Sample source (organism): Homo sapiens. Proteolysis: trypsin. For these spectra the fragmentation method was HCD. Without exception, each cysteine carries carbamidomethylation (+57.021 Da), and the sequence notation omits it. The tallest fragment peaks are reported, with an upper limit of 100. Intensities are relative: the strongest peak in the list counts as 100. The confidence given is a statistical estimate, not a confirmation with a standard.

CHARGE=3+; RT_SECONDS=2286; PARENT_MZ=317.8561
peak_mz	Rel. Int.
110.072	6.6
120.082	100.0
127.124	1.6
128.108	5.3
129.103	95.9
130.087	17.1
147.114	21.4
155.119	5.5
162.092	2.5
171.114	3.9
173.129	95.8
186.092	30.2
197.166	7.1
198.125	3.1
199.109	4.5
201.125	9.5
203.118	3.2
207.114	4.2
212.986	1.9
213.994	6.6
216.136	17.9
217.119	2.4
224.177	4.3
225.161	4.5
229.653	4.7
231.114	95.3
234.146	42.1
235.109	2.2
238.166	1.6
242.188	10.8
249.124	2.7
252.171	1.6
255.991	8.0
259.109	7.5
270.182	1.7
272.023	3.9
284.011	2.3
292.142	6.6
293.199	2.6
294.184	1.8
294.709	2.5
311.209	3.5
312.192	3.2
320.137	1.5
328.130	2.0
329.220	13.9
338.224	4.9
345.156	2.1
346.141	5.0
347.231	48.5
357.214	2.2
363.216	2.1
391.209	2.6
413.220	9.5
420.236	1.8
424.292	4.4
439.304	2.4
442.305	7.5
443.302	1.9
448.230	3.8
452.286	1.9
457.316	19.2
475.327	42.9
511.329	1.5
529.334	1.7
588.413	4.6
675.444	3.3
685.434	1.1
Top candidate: EFSIKLSK
Reliability: 0.99
Close rivals: none found
Modifications: none; Precursor mass error: +2.9 ppm; Explained intensity: 69%; Source protein: Zinc finger FYVE domain-containing protein 1 (ZFYVE1, Q9HBF4); Position in protein: 727-734; Precursor neutral mass: 950.546 Da; Residues whose order the peaks leave open: E1-F2
Peak assignments: 147.11 [y1], 234.15 [y2], 347.23 [y3], 475.33 [y4], 238.17 [y4^2+], 588.41 [y5], 294.71 [y5^2+], 675.44 [y6], 338.22 [y6^2+], 129.10 [y1-18], 130.09 [y1-17], 216.14 [y2-18], 217.12 [y2-17], 329.22 [y3-18], 457.32 [y4-18], 229.65 [y4-17^2+], 259.11 [b2-18], 346.14 [b3-18], 249.12 [a2], 173.13 [internal-SI-28], 201.13 [internal-SI], 207.11 [internal-FS-28], 235.11 [internal-FS], 242.19 [internal-IK], 442.31 [internal-SIKL], 120.08 [F immonium]